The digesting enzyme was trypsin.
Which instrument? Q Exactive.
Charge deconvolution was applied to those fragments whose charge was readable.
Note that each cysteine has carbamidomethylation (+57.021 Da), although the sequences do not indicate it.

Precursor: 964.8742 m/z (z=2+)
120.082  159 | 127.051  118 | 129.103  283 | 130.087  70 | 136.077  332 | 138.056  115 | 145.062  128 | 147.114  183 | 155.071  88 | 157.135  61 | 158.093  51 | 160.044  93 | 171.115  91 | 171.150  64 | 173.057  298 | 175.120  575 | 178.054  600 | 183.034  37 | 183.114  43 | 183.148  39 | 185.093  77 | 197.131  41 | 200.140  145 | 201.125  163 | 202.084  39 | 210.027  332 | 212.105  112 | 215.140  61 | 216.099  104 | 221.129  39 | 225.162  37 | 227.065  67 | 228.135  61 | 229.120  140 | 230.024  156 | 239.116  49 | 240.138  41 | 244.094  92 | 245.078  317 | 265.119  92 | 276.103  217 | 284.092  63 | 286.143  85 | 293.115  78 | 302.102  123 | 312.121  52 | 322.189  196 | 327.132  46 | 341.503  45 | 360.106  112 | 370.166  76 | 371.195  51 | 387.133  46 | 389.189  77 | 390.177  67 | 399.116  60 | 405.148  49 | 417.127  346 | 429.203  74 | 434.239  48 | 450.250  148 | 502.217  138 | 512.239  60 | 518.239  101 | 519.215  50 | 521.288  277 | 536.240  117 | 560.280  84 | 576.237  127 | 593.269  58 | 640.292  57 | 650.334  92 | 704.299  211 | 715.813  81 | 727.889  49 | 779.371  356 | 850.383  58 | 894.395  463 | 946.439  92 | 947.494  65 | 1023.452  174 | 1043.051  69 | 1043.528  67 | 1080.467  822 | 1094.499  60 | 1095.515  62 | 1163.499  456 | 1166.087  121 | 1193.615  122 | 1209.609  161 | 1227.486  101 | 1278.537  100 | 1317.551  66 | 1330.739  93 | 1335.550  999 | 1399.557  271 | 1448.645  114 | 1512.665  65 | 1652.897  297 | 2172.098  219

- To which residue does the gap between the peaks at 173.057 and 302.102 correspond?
  The distance between the peaks is 129.045, which fits the residue mass of glutamate (E), 129.043.

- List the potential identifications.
  GDEDLGDM(ox)GEDEEAQFR
Confidence: 0.99

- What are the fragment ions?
  1335.550 y12-CH4SO, 1080.467 y9, 175.120 y1, 894.395 y7, 1163.499 y10-CH4SO, 779.371 y6, 417.127 b4, 173.057 b2, 521.288 y4, 1399.557 y12, 322.189 y2, 1023.452 y8, 120.082 immonium F, 450.250 y3, 145.062 a2, 302.102 b3, 1448.645 y13-CH4SO, 360.106 internal DED, 1227.486 y10, 1278.537 y11-CH4SO, 650.334 y5, 286.143 internal DLG, 284.092 b3-H2O, 399.116 b4-H2O, 158.093 y1-NH3